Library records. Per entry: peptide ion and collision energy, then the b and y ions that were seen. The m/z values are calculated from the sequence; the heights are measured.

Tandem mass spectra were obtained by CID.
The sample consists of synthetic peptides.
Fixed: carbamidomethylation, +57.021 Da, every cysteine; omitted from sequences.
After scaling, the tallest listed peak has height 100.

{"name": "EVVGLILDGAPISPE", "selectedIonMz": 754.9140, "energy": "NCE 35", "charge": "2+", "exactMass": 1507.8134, "msms": [[229.118,1,"b2"],[245.113,38,"y2"],[328.187,2,"b3"],[332.145,27,"y3"],[385.208,1,"b4"],[445.229,1,"y4"],[498.292,12,"b5"],[542.282,74,"y5"],[611.376,18,"b6"],[613.319,5,"y6"],[670.341,15,"y7"],[724.460,25,"b7"],[785.368,26,"y8"],[839.487,15,"b8"],[896.509,5,"b9"],[898.452,29,"y9"],[967.546,86,"b10"],[1011.536,21,"y10"],[1064.599,1,"b11"],[1124.620,1,"y11"],[1177.683,45,"b12"],[1181.641,7,"y12"],[1264.715,100,"b13"],[1280.710,1,"y13"],[1361.767,1,"b14"],[1379.778,1,"y14"]]}

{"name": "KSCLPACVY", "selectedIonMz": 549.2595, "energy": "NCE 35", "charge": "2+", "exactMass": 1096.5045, "msms": [[182.081,33,"y1"],[216.134,1,"b2"],[245.128,3,"b4++"],[281.150,18,"y2"],[293.655,1,"b5++"],[329.173,3,"b6++"],[376.165,3,"b3"],[409.188,12,"b7++"],[441.180,8,"y3"],[458.723,89,"b8++"],[489.249,77,"b4"],[512.217,2,"y4"],[586.302,2,"b5"],[609.270,61,"y5"],[657.339,10,"b6"],[722.354,3,"y6"],[817.370,41,"b7"],[882.385,1,"y7"],[916.438,100,"b8"],[969.417,1,"y8"]]}

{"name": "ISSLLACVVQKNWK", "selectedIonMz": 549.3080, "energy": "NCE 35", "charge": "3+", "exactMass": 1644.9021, "msms": [[167.100,1,"y2++"],[201.123,7,"b2"],[224.121,1,"y3++"],[288.155,1,"b3"],[288.169,1,"y4++"],[333.192,1,"y2"],[352.198,1,"y5++"],[401.239,3,"b4"],[401.732,3,"y6++"],[447.235,1,"y3"],[451.266,1,"y7++"],[514.324,3,"b5"],[531.282,9,"y8++"],[566.800,20,"y9++"],[575.330,1,"y4"],[585.361,1,"b6"],[623.342,28,"y10++"],[657.366,1,"b12++"],[679.884,9,"y11++"],[703.389,1,"y5"],[723.400,100,"y12++"],[745.391,1,"b7"],[750.406,2,"b13++"],[766.916,47,"y13++"],[802.457,1,"y6"],[844.460,1,"b8"],[943.528,1,"b9"],[1071.587,1,"b10"]]}

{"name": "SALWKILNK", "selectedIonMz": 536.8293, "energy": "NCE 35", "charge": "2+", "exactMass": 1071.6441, "msms": [[159.076,7,"b2"],[244.166,4,"y4++"],[261.156,13,"y2"],[272.160,16,"b3"],[308.213,1,"y5++"],[374.240,13,"y3"],[401.253,12,"y6++"],[457.795,100,"y7++"],[458.240,100,"b4"],[463.777,1,"b8++"],[487.324,29,"y4"],[493.313,12,"y8++"],[586.335,2,"b5"],[615.419,45,"y5"],[699.419,15,"b6"],[801.498,66,"y6"],[812.503,20,"b7"],[914.582,15,"y7"],[926.546,11,"b8"],[985.619,1,"y8"]]}

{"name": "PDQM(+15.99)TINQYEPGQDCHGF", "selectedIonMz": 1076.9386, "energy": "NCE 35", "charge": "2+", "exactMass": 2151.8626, "msms": [[341.146,1,"b3"],[360.167,1,"y3"],[488.181,2,"b4"],[520.197,4,"y4"],[589.229,1,"b5"],[605.235,1,"y10++"],[635.224,4,"y5"],[669.264,1,"y11++"],[702.313,5,"b6"],[726.286,1,"y12++"],[763.283,1,"y6"],[782.828,1,"y13++"],[816.356,4,"b7"],[820.304,4,"y7"],[833.352,1,"y14++"],[906.869,1,"y15++"],[917.357,100,"y8"],[944.414,7,"b8"],[965.888,4,"b16++"],[970.899,3,"y16++"],[994.399,4,"b17++"],[1028.412,10,"y17++"],[1046.400,22,"y9"],[1107.478,5,"b9"],[1209.463,10,"y10"],[1236.520,28,"b10"],[1333.573,1,"b11"],[1337.521,3,"y11"],[1390.594,1,"b12"],[1451.564,15,"y12"],[1518.653,2,"b13"],[1564.649,2,"y13"],[1633.680,3,"b14"],[1665.696,2,"y14"],[1793.711,1,"b15"],[1812.732,1,"y15"],[1930.769,1,"b16"]]}

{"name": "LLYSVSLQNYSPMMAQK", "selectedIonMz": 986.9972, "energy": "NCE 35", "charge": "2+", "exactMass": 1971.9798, "msms": [[275.171,1,"y2"],[346.208,15,"y3"],[390.239,2,"b3"],[477.249,10,"y4"],[477.271,10,"b4"],[478.222,4,"y8++"],[535.244,1,"y9++"],[576.339,7,"b5"],[599.273,1,"y10++"],[608.289,1,"y5"],[663.371,3,"b6"],[699.331,1,"y12++"],[705.342,100,"y6"],[748.865,3,"y13++"],[776.455,6,"b7"],[792.374,85,"y7"],[792.381,85,"y14++"],[904.514,14,"b8"],[930.455,1,"y16++"],[955.438,71,"y8"],[1018.557,8,"b9"],[1069.480,47,"y9"],[1181.620,35,"b10"],[1197.539,48,"y10"],[1268.652,19,"b11"],[1310.623,13,"y11"],[1365.705,1,"b12"],[1397.655,50,"y12"],[1496.724,11,"y13"],[1496.745,11,"b13"],[1583.756,3,"y14"],[1627.786,10,"b14"],[1698.823,4,"b15"],[1746.819,1,"y15"],[1826.882,5,"b16"]]}